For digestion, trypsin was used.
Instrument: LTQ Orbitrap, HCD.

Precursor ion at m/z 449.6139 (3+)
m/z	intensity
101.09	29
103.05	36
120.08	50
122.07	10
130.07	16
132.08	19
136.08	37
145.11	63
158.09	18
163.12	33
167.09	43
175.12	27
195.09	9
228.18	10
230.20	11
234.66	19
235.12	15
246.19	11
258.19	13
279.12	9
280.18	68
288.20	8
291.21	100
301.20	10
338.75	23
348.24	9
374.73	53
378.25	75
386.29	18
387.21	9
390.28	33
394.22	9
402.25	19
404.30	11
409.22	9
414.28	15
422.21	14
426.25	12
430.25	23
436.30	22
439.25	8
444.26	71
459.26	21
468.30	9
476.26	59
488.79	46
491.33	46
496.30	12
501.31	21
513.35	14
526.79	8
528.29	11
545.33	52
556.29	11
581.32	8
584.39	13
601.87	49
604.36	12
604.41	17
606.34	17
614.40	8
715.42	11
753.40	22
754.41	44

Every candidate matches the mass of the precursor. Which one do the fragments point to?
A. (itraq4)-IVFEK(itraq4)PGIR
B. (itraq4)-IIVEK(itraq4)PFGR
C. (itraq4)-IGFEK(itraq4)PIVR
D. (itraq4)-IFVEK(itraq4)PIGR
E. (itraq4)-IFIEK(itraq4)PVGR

Candidate B. Number of matched b and y ions: 4 for A, 8 for B, 3 for C, 3 for D and 3 for E.

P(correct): 99%
Peak labels:
mz,ion
175.12,y1
476.26,y4
374.73,y5++
439.25,y6++
488.79,y7++
545.33,y8++
258.19,b1
436.30,b5++
158.09,y1-NH3
430.25,y6-H2O++
230.20,a1
501.31,int VEK(itraq4)
614.40,int IVEK(itraq4)
120.08,Imm-F
145.11,tag ion